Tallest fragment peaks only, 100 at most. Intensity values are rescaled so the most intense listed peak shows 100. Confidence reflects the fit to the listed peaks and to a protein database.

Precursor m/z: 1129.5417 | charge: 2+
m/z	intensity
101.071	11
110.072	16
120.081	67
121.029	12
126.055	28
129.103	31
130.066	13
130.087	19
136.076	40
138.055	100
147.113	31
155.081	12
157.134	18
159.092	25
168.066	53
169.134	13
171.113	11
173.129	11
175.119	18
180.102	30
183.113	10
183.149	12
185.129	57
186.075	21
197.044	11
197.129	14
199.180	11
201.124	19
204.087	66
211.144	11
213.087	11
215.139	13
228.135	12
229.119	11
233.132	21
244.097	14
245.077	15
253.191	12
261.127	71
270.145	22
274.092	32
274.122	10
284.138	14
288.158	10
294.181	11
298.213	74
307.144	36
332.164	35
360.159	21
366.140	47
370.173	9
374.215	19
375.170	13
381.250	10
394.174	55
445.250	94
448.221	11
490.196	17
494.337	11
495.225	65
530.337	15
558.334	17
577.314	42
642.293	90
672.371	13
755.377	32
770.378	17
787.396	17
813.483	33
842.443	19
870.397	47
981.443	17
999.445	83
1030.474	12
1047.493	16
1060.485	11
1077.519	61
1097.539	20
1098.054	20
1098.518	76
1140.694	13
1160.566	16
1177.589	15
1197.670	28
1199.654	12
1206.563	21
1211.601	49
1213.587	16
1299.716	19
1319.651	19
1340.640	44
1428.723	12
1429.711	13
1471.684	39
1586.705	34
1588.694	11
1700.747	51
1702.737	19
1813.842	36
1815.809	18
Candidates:
1. LALM[+15.9949]LNDMELVEDIFTSC[+57.0215]K (confidence 99%)
Calculated monoisotopic mass: 2257.0680 Da
Precursor error: +0.4 ppm
Explained intensity: 56%
Bond coverage: 17 of 18
Protein's organism: Homo sapiens
Order not fixed by the main ion series: L1-A2
Explained peaks: 445.250: b4, 642.293: y5, 999.445: y8, 1098.518: y9, 298.213: b3, 261.127: internal LM[+15.9949], 120.081: Imm-F, 495.225: y4, 185.129: b2, 394.174: y3, 1700.747: y14, 1211.601: y10, 870.397: y7, 1340.640: y11, 1471.684: y12, 307.144: y2, 1813.842: y15, 332.164: internal ALM[+15.9949], 1586.705: y13, 755.377: y6, 129.103: y1-H2O, 147.113: y1, 233.132: internal LM[+15.9949]-CO, 1097.539: p-CH4SO++, 201.124: internal VE-CO, 130.087: y1-NH3, 374.215: internal LM[+15.9949]L, 157.134: a2, 981.443: y8-H2O, 770.378: b7-NH3, 787.396: b7, 490.196: internal M[+15.9949]LND, 558.334: b5, 1047.493: b9, 1160.566: b10, 530.337: a5, 245.077: internal ED, 672.371: b6, 375.170: internal M[+15.9949]LN, 228.135: internal LN, 1030.474: b9-NH3, 229.119: internal VE, 494.337: b5-CH4SO, 381.250: b4-CH4SO

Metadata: Organism(s): Homo sapiens. The sample: material: cells; extract: HLA class I bound peptides (immunoprecipitation); fraction: SCX fraction 2. Fragmentation type: HCD.